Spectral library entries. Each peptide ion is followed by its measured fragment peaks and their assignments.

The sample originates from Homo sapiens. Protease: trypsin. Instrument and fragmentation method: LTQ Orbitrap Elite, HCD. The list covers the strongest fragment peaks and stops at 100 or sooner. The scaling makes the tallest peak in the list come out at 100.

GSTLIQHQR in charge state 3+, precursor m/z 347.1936
120.081	3	?
125.071	7	?
126.128	2	?
127.051	7	b2-H2O
129.066	2	?
129.103	18	?
130.087	9	?
131.118	9	?
136.076	18	?
141.139	3	?
142.123	4	?
143.082	8	?
143.118	6	?
145.061	16	b2
147.113	11	?
153.066	4	?
155.093	3	?
157.109	2	y1-H2O
158.093	5	y1-NH3
161.092	5	internal ST-CO
169.134	13	?
171.077	5	internal ST-H2O
175.120	49	y1
182.093	4	?
187.145	90	internal TL-CO
189.088	4	internal ST
197.129	14	internal TL-H2O
199.181	36	internal LI-CO
200.103	4	?
210.088	5	?
215.140	24	internal TL
218.150	8	?
220.120	4	?
220.622	20	y3(2+)
221.104	9	?
223.107	2	?
225.121	5	?
225.158	3	?
226.119	3	?
226.155	2	?
227.176	5	internal LI
228.098	7	b3-H2O
235.144	2	?
238.155	25	?
242.151	10	internal IQ
248.115	9	?
249.099	16	?
262.065	3	?
262.152	5	?
264.081	17	?
266.125	13	internal QH
266.151	19	?
267.132	4	?
267.625	6	?
268.142	4	?
269.125	4	?
274.166	7	?
275.647	33	?
276.139	29	y4-NH3(2+)
278.150	2	?
284.135	2	?
284.162	2	?
284.652	7	y4(2+)
285.170	4	y2-H2O
286.151	19	y2-NH3
292.076	3	?
295.177	4	?
300.170	3	?
303.178	52	y2
310.504	11	?
316.179	20	?
317.219	4	?
323.172	3	?
323.675	15	?
332.681	4	y5-NH3(2+)
341.194	31	y5(2+)
351.241	3	?
376.173	3	?
377.157	5	?
379.210	5	internal IQH
380.205	3	?
388.173	2	?
394.184	4	internal QHQ
397.736	13	y6(2+)
402.247	11	?
405.201	5	?
406.184	2	?
423.211	12	y3-NH3
440.238	87	y3
533.260	6	?
534.244	7	?
550.286	13	y4-H2O
551.271	30	y4-NH3
568.296	100	y4
579.273	2	?
646.342	3	?
664.354	7	y5-NH3
681.380	57	y5
691.364	3	?
794.465	5	y6
Probability correct: 99%

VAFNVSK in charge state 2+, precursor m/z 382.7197
120.081	100	F immonium
129.103	31	y1-H2O
130.087	17	y1-NH3
130.096	3	?
136.076	8	?
136.087	20	?
138.067	3	?
143.118	35	a2
147.113	19	y1
155.082	2	?
155.093	4	?
157.134	4	?
158.093	23	?
166.062	19	?
171.113	14	b2
172.109	4	?
173.093	4	?
173.114	2	?
173.129	9	?
175.120	48	?
181.110	22	?
182.082	3	?
185.130	3	?
186.125	9	?
191.093	4	?
191.119	12	?
192.077	25	?
199.181	20	?
201.124	3	?
207.088	9	?
209.104	47	?
209.124	3	?
214.120	3	?
215.115	15	?
215.140	8	?
216.136	2	y2-H2O
217.098	3	?
219.113	4	?
219.149	4	?
229.094	15	?
232.141	34	?
234.125	5	?
234.146	42	y2
235.083	3	?
235.104	3	?
245.092	3	?
252.110	19	?
262.119	41	?
269.114	3	?
285.176	2	?
301.151	2	internal NVS
304.179	6	?
314.183	3	?
322.187	7	?
323.146	8	?
323.190	8	?
331.210	23	?
333.157	24	internal AFN
333.215	26	y3
344.730	5	?
360.139	4	?
361.188	4	internal FNV
376.162	9	?
377.165	14	?
404.229	3	a4
406.691	2	?
407.196	3	?
414.203	3	?
414.706	14	?
422.717	10	?
423.218	19	?
423.720	26	?
429.205	3	?
430.228	5	y4-NH3
432.224	2	b4
441.717	4	?
447.255	10	y4
459.236	8	?
478.278	5	?
479.283	13	?
569.343	3	?
576.302	9	?
577.300	11	y5-NH3
592.322	11	?
593.323	22	?
594.328	43	y5
665.362	24	y6
666.375	4	?
674.323	3	?
678.394	4	?
690.339	17	?
691.342	19	?
706.363	14	?
707.369	43	?
708.253	3	?
708.371	69	?
718.338	8	?
719.340	9	?
720.331	6	?
741.582	2	?
Probability correct: 99%

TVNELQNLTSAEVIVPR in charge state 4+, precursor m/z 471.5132
120.082	8	?
128.108	4	?
129.066	2	?
129.103	8	?
130.050	5	?
131.082	10	internal SA-CO
136.076	4	?
140.082	9	?
140.144	20	?
143.082	2	?
147.114	2	?
155.118	5	?
158.093	6	y1-NH3
159.078	8	internal SA
161.092	6	internal TS-CO
169.134	2	internal VP-CO
171.077	14	internal TS-H2O
173.129	77	a2
175.120	55	y1
181.062	2	?
183.114	9	b2-H2O
185.166	21	internal VI-CO
189.088	4	internal TS
195.150	2	?
197.129	7	internal VP
198.088	2	?
199.182	4	?
200.141	13	internal NL-CO
201.088	13	internal AE
201.124	31	b2
211.108	2	internal EV-H2O
212.140	2	?
213.161	11	internal VI
214.120	4	internal VN
215.139	2	internal LT
216.099	8	internal NE-CO
225.123	2	?
226.083	16	internal NE-H2O
228.136	5	internal NL
229.119	4	internal EV
242.114	10	?
242.151	3	internal LQ
242.668	2	y4(2+)
243.111	4	internal QN
244.094	25	internal NE
244.166	2	?
254.162	4	y2-H2O
255.146	39	y2-NH3
272.173	80	y2
284.160	2	?
288.119	10	internal SAE
294.146	5	?
300.157	4	internal AEV
311.172	5	internal NLT-H2O
312.155	2	?
315.167	11	b3
329.185	4	internal NLT
332.256	2	?
335.221	4	?
339.167	6	internal NEL-H2O
343.160	3	internal VNE
353.231	2	y3-H2O
354.216	4	y3-NH3
356.194	6	internal LQN
357.177	15	internal NEL
371.160	5	?
371.241	72	y3
381.179	4	?
387.189	5	internal SAEV
389.166	4	internal TSAE
405.179	2	?
409.172	2	?
416.215	4	a4
423.190	2	?
426.201	4	b4-H2O
427.183	3	b4-NH3
440.216	5	?
444.210	22	b4
457.246	2	?
468.211	2	?
484.326	100	y4
485.240	5	internal NELQ
512.276	2	?
522.258	2	?
539.286	6	b5-H2O
540.270	2	b5-NH3
557.298	8	b5
583.394	37	y5
599.280	6	?
667.343	2	b6-H2O
685.357	4	b6
694.426	6	y6-H2O
712.442	17	y6
781.389	3	b7-H2O
782.372	7	b7-NH3
783.481	12	y7
799.397	8	b7
870.503	16	y8
912.480	2	b8
971.554	11	y9
Probability correct: 99%